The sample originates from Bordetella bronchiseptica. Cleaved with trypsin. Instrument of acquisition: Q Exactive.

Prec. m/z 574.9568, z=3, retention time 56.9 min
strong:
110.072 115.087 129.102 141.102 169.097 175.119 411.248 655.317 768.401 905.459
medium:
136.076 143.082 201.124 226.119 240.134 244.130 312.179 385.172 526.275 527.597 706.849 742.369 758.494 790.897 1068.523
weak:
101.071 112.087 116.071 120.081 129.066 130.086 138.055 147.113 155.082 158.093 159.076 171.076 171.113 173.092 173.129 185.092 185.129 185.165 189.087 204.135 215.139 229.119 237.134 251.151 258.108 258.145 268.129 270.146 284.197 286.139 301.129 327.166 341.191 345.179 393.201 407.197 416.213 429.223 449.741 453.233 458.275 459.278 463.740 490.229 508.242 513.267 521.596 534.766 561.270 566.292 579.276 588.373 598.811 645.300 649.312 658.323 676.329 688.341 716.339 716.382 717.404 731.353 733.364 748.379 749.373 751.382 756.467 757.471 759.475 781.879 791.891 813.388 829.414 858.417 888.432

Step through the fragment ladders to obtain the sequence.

With a charge of 3+, the precursor at m/z 574.9568 amounts to 1721.849 Da as a neutral molecule.

With water plus a proton (19.018) as the starting point, the y ladder from the C-terminus reads:
y1 175.119: +156.101 = R
y2 312.179: +137.060 = H
y3 411.248: +99.069 = V
y4 526.275: +115.027 = D
y5 655.317: +129.042 = E
y6 768.401: +113.084 = L/I
y7 905.459: +137.058 = H
y8 1068.523: +163.064 = Y
What is left from the last y ion to MH+: 654.33 = an unread stretch

b series (read from the N-terminus; start 1.007, a proton):
b2 143.082: +142.075 = perhaps A + A
b3 240.134: +97.052 = P

The complement of y 1068.523 lies 415.21 from b 240.134: an unread stretch

Together the steps give (142.075 Da)P(415.21 Da)YHLEDVHR, with each open stretch written as its mass. L = Leu or Ile.

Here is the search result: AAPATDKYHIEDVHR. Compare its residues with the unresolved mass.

AA accounts for the 142.075 gap (calc. 142.074).
ATDK accounts for the 415.21 gap (calc. 415.207).
The whole peptide comes to 1721.849 Da, against 1721.849 measured.

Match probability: 0.99
Matched peaks:
y1: 175.119
y2: 312.179
y3: 411.248
y4: 526.275
y5: 655.317
y6: 768.401
y7: 905.459
y7 2+: 453.233
y8: 1068.523
y8 2+: 534.766
y9 2+: 598.811
y11 2+: 706.849
y12 2+: 742.369
y13 2+: 790.897
y13 3+: 527.597
b2: 143.082
b3: 240.134
y1-NH3: 158.093
y6-NH3: 751.382
y7-NH3: 888.432
y12-H2O 2+: 733.364
a2: 115.087
AP-CO internal: 141.102
AT-H2O internal: 155.082
AP internal: 169.097
AT internal: 173.092
VH internal: 237.134
DK internal: 244.130
HI internal: 251.151
PAT internal: 270.146
YH internal: 301.129
TDK-H2O internal: 327.166
TDK internal: 345.179
PATD internal: 385.172
ATDK internal: 416.213
KYH internal: 429.223
TDKY internal: 508.242
PATDK internal: 513.267
PATDKY internal: 676.329
immonium H: 110.072
immonium R-NH3: 112.087
immonium Y: 136.076